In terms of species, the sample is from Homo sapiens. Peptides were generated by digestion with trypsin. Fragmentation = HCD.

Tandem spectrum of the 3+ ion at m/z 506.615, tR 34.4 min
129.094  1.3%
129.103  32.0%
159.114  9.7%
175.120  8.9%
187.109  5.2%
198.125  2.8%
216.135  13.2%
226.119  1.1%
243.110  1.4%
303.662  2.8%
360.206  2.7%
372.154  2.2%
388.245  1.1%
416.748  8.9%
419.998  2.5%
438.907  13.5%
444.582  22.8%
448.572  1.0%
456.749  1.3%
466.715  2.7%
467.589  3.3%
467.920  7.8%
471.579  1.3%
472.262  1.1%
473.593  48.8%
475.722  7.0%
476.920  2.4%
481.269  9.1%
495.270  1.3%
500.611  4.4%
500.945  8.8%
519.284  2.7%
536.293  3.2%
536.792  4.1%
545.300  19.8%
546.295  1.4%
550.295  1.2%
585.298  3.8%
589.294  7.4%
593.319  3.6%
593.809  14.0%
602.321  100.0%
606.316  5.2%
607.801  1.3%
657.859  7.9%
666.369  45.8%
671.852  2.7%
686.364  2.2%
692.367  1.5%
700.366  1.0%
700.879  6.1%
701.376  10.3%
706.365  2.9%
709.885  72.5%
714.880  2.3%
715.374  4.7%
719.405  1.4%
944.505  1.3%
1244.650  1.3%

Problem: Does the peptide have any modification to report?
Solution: Nope.

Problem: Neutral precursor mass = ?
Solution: Neutral mass: 1516.823 Da; formula: (m/z − 1.00728) × 3.

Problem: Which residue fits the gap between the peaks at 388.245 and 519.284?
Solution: That is a gap of 131.039, so it matches methionine (M) (residue mass 131.040).

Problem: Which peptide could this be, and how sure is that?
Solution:
1. VSKNQELLSMGRR	0.99

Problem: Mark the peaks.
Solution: y1 (175.120); y3 (388.245); y4 (519.284); y5 (606.316); y5(2+) (303.662); y6 (719.405); y6(2+) (360.206); y7(2+) (416.748); y8(2+) (481.269); y9(2+) (545.300); y10(2+) (602.321); y11(2+) (666.369); y11(3+) (444.582); y12(2+) (709.885); y12(3+) (473.593); b2 (187.109); y5-NH3 (589.294); y8-NH3 (944.505); y8-H2O(2+) (472.262); y9-H2O(2+) (536.293); y10-H2O(2+) (593.319); y10-NH3(2+) (593.809); y11-NH3(2+) (657.859); y12-H2O(2+) (700.879); y12-NH3(2+) (701.376); a2 (159.114); precursor-H2O(3+) (500.611); precursor-NH3(3+) (500.945); SK-H2O internal (198.125); SK internal (216.135); NQ internal (243.110); NQE internal (372.154); y9-H2O(2+) 13C (536.792)